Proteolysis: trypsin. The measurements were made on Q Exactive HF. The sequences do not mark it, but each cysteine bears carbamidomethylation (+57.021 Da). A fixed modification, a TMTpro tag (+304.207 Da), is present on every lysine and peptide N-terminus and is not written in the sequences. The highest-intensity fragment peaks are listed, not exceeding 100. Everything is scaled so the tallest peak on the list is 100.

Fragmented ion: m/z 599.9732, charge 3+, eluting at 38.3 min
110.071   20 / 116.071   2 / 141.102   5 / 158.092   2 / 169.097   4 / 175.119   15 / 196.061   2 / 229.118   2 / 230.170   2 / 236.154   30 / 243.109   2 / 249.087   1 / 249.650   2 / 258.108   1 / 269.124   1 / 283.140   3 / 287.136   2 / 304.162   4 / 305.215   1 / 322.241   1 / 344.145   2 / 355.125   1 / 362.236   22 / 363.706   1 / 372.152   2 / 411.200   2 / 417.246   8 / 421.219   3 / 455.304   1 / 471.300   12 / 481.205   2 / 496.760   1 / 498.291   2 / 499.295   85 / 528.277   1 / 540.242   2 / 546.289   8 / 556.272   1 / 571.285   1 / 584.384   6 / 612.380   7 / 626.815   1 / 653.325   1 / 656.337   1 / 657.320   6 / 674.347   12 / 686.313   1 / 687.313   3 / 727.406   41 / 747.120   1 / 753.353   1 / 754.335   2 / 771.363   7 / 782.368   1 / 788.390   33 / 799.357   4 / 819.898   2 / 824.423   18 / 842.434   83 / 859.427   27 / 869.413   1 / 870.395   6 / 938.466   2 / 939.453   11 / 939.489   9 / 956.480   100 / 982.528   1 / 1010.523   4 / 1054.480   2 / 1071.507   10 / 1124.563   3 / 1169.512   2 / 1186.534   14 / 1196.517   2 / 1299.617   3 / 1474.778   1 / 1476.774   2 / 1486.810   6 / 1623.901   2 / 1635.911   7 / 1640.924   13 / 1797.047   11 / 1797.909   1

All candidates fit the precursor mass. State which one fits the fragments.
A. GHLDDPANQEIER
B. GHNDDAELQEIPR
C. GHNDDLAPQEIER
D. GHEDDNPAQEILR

Answer: A
Matched b and y ions by option: 20 for A, 4 for B, 12 for C and 5 for D.

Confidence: 99%
Peak assignments: imm. H 110.071; int. PA-CO 141.102; y1-NH3 158.092; int. PA 169.097; y1 175.119; int. LD 229.118; int. NQ 243.109; int. QE 258.108; int. PAN 283.140; y2-NH3 287.136; y2 304.162; cleaved tag 305.215; int. LDD 344.145; b1 362.236; int. NQE 372.152; int. PANQ 411.200; y3 417.246; a2 471.300; int. HLDD 481.205; b7-H2O^2 496.760; b2 499.295; y4-H2O 528.277; int. PANQE 540.242; y4 546.289; a3 584.384; b3 612.380; b9^2 626.815; int. PANQEI 653.325; y5-H2O 656.337; y5-NH3 657.320; y5 674.347; b4 727.406; y6-NH3 771.363; y6 788.390; b5-H2O 824.423; b5 842.434; y7 859.427; y8-H2O 938.466; y8-NH3 939.453; b6 939.489; y8 956.480; a7 982.528; b7 1010.523; y9-NH3 1054.480; y9 1071.507; b8 1124.563; y10-NH3 1169.512; y10 1186.534; y11 1299.617; precursor 1797.909